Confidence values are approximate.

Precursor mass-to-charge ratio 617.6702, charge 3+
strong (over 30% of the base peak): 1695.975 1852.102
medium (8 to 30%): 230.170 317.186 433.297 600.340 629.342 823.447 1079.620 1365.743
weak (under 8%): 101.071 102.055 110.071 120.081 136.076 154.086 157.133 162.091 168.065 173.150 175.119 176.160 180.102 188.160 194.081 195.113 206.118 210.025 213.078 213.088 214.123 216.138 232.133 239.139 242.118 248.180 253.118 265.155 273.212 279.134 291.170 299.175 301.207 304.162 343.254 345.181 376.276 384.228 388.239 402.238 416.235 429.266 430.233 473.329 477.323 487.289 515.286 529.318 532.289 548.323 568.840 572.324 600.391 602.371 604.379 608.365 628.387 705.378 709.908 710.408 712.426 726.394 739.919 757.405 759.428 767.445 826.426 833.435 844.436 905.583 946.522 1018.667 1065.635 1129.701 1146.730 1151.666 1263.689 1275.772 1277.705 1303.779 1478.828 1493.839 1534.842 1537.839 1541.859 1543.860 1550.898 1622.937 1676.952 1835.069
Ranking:
- (tmt)-TGPSGQSLAPPPPPYR (fairly confident, 90%)
Calculated mass: 1849.9889 Da | Precursor error: -0.1 ppm | Matched intensity: 16% | Protein match: WAS/WASL-interacting protein family member 2 (WIPF2, Q8TF74) | Residues: 241-256
Ions assigned:
175.12: y(1)
532.29: y(4)
726.39: y(6)
823.45: y(7)
388.24: b(2)
572.32: b(4)
629.34: b(5)
757.41: b(6)
844.44: b(7)
826.43: b(7)-H2O
101.07: imm(Q)
136.08: imm(Y)
230.17: cleaved tag

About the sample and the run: Source organism: Homo sapiens. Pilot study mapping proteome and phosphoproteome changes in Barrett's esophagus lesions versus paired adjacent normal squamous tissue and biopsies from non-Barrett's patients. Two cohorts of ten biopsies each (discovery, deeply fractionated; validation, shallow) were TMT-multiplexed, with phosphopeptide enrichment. Experimental condition: material: esophageal biopsy; multiplexed: Barrett's esophagus, paired adjacent normal and non-Barrett's control biopsies. Protease: trypsin. Note that the instrument was Q Exactive HF-X. Fragment m/z values are singly charged equivalents where a charge could be assigned, and as recorded otherwise.